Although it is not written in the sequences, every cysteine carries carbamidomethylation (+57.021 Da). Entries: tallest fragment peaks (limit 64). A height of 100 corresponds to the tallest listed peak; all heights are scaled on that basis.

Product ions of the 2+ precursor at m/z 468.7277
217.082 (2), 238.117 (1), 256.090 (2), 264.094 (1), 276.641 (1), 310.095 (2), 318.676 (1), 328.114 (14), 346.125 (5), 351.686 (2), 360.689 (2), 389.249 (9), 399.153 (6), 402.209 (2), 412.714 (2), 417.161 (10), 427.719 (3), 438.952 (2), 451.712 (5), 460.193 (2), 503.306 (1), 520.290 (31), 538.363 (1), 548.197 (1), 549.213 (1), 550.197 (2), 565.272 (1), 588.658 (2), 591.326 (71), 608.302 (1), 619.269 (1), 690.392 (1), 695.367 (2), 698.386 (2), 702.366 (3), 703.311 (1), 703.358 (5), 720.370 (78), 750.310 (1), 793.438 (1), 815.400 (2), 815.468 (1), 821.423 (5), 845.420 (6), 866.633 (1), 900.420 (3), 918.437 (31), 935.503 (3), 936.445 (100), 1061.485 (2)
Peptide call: DTEAMK(hib)R, very likely
Mods: hydroxyisobutyrylation on K6; Elemental formula: C37H65N11O15S; Calculated monoisotopic mass: 935.4382 Da; Explained intensity: 78%; Bond coverage: 5 of 6; Protein's organism: Mus musculus; Neutral mass: 935.441 Da
Marked peaks:
217.082	b2
328.114	b3-H2O
346.125	b3
351.686	y5-H2O^2+
360.689	y5^2+
389.249	y2
399.153	b4-H2O
402.209	y6-H2O^2+
417.161	b4
520.290	y3
548.197	b5
591.326	y4
702.366	y5-H2O
720.370	y5
821.423	y6
936.445	precursor

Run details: Organism of origin: Mus musculus. Sample details: material: kidney. Protease: trypsin. Spectra from timsTOF Pro. The peak lists were processed by MaxQuant, which moves fragments of known charge to their 1+ m/z.